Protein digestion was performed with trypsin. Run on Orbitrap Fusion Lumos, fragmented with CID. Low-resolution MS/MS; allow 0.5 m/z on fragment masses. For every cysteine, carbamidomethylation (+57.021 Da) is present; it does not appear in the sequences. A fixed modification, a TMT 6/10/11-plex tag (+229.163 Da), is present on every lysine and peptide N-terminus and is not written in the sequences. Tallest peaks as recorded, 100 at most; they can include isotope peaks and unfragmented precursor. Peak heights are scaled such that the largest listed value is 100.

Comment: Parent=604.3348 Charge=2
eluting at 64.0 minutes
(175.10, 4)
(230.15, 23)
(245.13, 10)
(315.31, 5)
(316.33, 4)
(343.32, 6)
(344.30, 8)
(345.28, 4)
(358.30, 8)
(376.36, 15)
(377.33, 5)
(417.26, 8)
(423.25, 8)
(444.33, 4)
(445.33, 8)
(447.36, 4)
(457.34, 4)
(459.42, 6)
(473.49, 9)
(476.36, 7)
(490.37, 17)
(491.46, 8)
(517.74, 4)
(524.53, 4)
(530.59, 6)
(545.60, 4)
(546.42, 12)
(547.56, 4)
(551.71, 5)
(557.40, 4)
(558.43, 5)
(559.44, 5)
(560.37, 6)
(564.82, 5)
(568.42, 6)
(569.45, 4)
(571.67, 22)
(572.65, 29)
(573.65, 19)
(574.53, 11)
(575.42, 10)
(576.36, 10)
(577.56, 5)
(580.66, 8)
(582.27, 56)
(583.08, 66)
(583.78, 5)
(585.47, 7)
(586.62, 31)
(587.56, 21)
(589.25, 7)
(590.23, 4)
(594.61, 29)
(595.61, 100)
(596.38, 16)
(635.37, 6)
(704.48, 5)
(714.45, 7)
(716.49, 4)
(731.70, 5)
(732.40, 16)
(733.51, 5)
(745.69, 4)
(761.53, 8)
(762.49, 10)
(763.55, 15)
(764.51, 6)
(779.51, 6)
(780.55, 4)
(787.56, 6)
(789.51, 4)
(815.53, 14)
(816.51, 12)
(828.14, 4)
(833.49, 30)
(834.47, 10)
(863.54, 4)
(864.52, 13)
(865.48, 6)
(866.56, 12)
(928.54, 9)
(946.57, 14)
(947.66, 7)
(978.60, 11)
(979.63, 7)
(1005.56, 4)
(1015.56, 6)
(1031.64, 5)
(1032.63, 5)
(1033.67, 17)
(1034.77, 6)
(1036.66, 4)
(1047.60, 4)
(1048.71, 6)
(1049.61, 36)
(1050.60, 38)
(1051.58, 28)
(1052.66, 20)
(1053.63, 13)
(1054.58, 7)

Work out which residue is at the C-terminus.
That is arginine (R).

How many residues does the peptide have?
Its length is 8 residues.

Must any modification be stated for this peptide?
Nope.

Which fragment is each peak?
y1 +R 175.10; y4 +TLS 476.36; y6 +TW 763.55; y7 +T 864.52; b1 +N 344.30; b2 +T 445.33; b3 +T 546.42; b4 +W 732.40; b5 +T 833.49; b6 +L 946.57; b7 +S 1033.67; y2-NH3 245.13; y3-NH3 358.30; b4-H2O 714.45; b5-H2O 815.53; b6-H2O 928.54; b7-H2O 1015.56; a2 417.26; a4 704.48; a7 1005.56; prec-H2O++ 595.61; b3 iso1 547.56; b4 iso1 733.51; y6 iso1 764.51; b5 iso1 834.47; y7 iso1 865.48; b6 iso1 947.66; b7 iso1 1034.77

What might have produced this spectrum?
NTTWTLSR (99%)